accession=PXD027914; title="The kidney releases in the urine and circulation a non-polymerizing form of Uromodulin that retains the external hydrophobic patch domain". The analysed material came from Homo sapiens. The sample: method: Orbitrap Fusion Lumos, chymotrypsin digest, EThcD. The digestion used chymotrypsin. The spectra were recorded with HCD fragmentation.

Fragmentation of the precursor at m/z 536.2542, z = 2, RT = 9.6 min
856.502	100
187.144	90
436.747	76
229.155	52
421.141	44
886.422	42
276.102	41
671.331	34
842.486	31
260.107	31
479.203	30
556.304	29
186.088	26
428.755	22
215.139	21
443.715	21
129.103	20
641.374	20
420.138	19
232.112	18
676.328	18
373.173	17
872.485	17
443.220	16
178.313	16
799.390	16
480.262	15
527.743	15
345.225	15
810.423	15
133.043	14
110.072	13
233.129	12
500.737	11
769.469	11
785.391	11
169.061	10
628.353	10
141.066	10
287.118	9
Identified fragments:
110.072 H immonium
169.061 b_2-NH3
186.088 b_2
287.118 y_2
443.220 y_3
443.715 y_7^2+
500.737 y_8^2+
527.743 precursor-NH3^2+
556.304 y_4
671.331 y_5
785.391 b_7
799.390 y_6
886.422 y_7
Putative IDs: {"ANSQDIRHM": "99%"}
Modifications: none
Formula: C42H70N16O15S
Precursor error: +1.0 ppm
Backbone bonds with an ion: 7 of 8
Neutral mass: 1070.494 Da
Peptide ends: one end was not made by the enzyme
Residues whose order the peaks leave open: H8-M9